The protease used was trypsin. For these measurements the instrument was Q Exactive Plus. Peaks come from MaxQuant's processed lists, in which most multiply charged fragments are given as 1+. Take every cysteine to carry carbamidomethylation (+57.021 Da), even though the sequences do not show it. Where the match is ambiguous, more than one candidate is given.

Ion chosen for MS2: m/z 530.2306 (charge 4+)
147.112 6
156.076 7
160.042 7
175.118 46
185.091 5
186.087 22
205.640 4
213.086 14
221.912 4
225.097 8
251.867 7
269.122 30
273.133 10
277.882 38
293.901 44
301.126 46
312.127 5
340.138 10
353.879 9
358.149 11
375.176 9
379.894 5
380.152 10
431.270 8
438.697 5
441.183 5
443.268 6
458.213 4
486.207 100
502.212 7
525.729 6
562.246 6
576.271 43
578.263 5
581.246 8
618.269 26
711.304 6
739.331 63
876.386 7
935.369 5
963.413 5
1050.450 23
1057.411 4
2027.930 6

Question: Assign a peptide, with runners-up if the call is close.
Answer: HYGQPDGQGQSSHYGQTDR
Estimated confidence: 99%

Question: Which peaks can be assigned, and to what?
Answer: 175.118 is y1; 576.271 is y5; 739.331 is y6; 876.386 is y7; 438.697 is y7++; 963.413 is y8; 1050.450 is y9; 525.729 is y9++; 618.269 is y11++; 301.126 is b2; 358.149 is b3; 486.207 is b4; 581.246 is y10-NH3++; 340.138 is b3-H2O; 273.133 is a2; 458.213 is a4; 185.091 is internal PD-CO; 186.087 is internal GQ; 213.086 is internal PD; 225.097 is internal SH; 312.127 is internal SSH

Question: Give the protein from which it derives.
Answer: Repetin (RPTN, Q6XPR3), residues 498 to 516.

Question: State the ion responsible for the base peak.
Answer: The peak at m/z 486.207 belongs to b4, i.e. the first 4 residues (HYGQ), charge 1+.